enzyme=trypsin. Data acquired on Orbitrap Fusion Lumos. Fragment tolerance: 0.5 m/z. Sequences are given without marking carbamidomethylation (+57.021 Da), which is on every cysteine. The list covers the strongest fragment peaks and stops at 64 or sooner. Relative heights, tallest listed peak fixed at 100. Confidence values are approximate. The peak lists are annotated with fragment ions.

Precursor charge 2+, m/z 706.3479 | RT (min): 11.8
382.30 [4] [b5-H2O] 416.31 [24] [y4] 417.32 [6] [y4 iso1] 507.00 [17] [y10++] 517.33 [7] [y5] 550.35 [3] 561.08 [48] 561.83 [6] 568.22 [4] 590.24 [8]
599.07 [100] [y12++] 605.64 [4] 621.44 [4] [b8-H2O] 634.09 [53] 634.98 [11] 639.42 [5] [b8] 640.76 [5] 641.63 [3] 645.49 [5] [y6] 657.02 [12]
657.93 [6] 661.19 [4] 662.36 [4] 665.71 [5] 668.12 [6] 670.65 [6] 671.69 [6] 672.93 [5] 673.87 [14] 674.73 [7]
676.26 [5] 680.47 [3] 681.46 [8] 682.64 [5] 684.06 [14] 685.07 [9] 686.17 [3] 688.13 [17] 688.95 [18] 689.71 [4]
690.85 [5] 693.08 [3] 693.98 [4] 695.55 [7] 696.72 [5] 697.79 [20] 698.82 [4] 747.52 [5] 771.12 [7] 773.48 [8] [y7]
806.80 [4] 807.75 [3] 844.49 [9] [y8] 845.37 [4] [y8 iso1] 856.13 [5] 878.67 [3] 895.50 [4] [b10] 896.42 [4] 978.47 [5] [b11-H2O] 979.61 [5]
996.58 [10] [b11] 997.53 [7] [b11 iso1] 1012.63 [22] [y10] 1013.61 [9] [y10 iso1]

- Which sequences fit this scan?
  GSAPSPAAQQTPGSR
Estimated probability: 99%

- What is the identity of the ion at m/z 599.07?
  Ion y12++ is the peak at m/z 599.07: the last 12 residues (PSPAAQQTPGSR), charge 2+.